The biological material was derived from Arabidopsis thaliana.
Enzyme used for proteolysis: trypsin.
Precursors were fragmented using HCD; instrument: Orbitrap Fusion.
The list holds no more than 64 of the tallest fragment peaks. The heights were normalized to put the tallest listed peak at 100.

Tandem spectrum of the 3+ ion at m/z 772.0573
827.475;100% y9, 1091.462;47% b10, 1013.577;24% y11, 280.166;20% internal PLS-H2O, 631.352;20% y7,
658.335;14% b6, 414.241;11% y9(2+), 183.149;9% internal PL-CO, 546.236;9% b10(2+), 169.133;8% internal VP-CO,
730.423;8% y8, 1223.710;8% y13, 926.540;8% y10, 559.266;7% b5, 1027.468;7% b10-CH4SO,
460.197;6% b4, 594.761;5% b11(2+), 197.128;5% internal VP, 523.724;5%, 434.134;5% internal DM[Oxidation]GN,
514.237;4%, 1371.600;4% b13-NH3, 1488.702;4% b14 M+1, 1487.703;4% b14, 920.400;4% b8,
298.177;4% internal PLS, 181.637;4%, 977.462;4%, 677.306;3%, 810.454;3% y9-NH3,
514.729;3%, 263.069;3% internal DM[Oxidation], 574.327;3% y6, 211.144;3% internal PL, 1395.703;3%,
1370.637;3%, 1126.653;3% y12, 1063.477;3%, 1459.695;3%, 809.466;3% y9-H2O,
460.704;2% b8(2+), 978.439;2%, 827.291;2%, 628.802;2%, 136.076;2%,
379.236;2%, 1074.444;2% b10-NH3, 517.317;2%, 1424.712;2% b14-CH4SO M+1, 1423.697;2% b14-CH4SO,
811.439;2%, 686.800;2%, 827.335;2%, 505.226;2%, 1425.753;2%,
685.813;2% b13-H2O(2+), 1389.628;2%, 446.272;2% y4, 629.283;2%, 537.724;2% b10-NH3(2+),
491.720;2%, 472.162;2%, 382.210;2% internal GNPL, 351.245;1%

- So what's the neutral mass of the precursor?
  2313.150 Da. Working: subtract the proton mass 1.00728 from the m/z, then multiply by 3.

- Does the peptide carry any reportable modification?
  Yes, it has oxidation on M8.

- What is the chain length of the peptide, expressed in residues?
  Residues: 23.

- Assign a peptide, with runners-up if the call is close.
  RGMDVVDM[Oxidation]GNPLSVPVGGATLGR - 0.99

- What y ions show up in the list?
  y4, y6, y7, y8, y9, y10, y11, y12 and y13.

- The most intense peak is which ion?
  The ion at m/z 827.475 is y9, corresponding to the last 9 residues (PVGGATLGR), charge 1+.

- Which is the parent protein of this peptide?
  ATP synthase subunit beta, chloroplastic (atpB, P19366), residues 87 to 109.

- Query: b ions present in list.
  b4, b5, b6, b8, b10, b11 and b14.